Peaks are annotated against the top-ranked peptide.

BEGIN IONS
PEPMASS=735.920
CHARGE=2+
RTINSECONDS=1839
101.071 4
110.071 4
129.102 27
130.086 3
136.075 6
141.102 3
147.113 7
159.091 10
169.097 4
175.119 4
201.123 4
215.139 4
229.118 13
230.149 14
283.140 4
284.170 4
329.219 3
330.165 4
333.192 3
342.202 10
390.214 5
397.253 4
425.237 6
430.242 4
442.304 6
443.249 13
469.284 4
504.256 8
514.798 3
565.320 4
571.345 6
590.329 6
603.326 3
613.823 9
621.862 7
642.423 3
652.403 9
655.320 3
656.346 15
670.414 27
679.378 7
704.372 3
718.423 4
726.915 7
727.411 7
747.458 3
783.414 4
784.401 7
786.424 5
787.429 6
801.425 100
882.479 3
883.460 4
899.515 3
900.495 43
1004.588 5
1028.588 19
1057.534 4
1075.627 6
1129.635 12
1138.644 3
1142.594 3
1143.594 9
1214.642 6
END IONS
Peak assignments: 147.113 = y1 +K, 333.192 = y2 +W, 390.214 = y3 +G, 504.256 = y4 +N, 603.326 = y5 +V, 704.372 = y6 +T, 801.425 = y7 +P, 900.495 = y8 +V, 1028.588 = y9 +K, 514.798 = y9^2, 1129.635 = y10 +T, 565.320 = y10^2, 621.862 = y11^2 +L, 679.378 = y12^2 +D, 229.118 = b2 +LD, 342.202 = b3 +L, 443.249 = b4 +T, 571.345 = b5 +K, 670.414 = b6 +V, 1138.644 = b11, 129.102 = y1-H2O, 130.086 = y1-NH3, 783.414 = y7-H2O, 784.401 = y7-NH3, 882.479 = y8-H2O, 883.460 = y8-NH3, 425.237 = b4-H2O, 652.403 = b6-H2O, 201.123 = a2, 642.423 = a6, 726.915 = parent-H2O^2, 727.411 = parent-NH3^2, 215.139 = int(LT), 230.149 = int(TK), 329.219 = int(TKV), 330.165 = int(DLT), 442.304 = int(LTKV), 655.320 = int(PTVNGW), 159.091 = immonium W
Possible sequences:
* LDLTKVPTVNGWK [firm, 99%]
Modified residues: none
Formula: C68H111N17O19
Intensity explained: 77%
Backbone bonds with an ion: 12 of 12
Protein: Phosphoribosylformylglycinamidine synthase subunit PurL (purL, B2UP02)
Position in protein: 711-723
Residues the ladder does not order: none
Likely interfering peptide: SAPAGGELGWISPAR [z=2] - 175.119 = y1, 430.242 = y4, 786.424 = y7, 899.515 = y8, 1142.594 = y11

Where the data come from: The material is from Akkermansia muciniphila ATCC BAA-835. Cell pellets lysed by sonication in Tris buffer, proteins reduced, alkylated and trypsin digested; peptides analysed by nanoLC-MS/MS on an nLC1000 with an Orbitrap Exploris 480. Proteins were cut into peptides with trypsin. Tandem mass spectra were obtained on Orbitrap Exploris 480 by means of HCD fragmentation.